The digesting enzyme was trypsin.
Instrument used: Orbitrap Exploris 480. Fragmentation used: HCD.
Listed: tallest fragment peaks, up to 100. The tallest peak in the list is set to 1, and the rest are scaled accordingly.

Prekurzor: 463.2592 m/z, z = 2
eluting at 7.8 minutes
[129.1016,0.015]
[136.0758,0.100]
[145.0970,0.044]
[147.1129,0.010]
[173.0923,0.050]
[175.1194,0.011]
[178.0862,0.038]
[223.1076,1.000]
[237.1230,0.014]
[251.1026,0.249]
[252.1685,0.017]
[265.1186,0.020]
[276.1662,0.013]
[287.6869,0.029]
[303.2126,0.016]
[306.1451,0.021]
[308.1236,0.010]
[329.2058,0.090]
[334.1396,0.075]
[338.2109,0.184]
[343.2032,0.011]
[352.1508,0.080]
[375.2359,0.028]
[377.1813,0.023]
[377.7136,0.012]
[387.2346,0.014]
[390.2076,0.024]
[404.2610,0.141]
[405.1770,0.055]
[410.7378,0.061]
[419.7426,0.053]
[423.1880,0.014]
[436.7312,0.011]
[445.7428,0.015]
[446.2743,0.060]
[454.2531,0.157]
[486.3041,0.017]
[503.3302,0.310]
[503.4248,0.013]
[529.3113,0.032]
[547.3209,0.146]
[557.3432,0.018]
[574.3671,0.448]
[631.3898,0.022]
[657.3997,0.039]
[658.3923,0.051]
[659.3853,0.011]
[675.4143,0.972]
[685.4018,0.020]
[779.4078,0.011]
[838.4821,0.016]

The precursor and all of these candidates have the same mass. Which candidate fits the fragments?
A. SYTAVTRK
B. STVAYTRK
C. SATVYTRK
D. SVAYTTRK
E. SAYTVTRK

Best fit: A
The number of matched b and y ions is 16 for A, 7 for B, 7 for C, 7 for D and 10 for E.

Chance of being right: 0.99
What each peak is: 129.1016 is y1-H2O | 136.0758 is immonium Y | 145.0970 is internal-TA-CO | 147.1129 is y1 | 173.0923 is internal-TA | 223.1076 is a2 | 237.1230 is internal-YT-CO | 251.1026 is b2 | 252.1685 is y4 2+ | 265.1186 is internal-YT | 287.6869 is y5 2+ | 303.2126 is y2 | 329.2058 is y6-H2O 2+ | 334.1396 is b3-H2O | 338.2109 is y6 2+ | 352.1508 is b3 | 387.2346 is y3-NH3 | 390.2076 is b7 2+ | 404.2610 is y3 | 405.1770 is b4-H2O | 410.7378 is y7-H2O 2+ | 419.7426 is y7 2+ | 423.1880 is b4 | 454.2531 is p-H2O 2+ | 486.3041 is y4-NH3 | 503.3302 is y4 | 557.3432 is y5-NH3 | 574.3671 is y5 | 657.3997 is y6-H2O | 658.3923 is y6-NH3 | 675.4143 is y6 | 779.4078 is b7 | 838.4821 is y7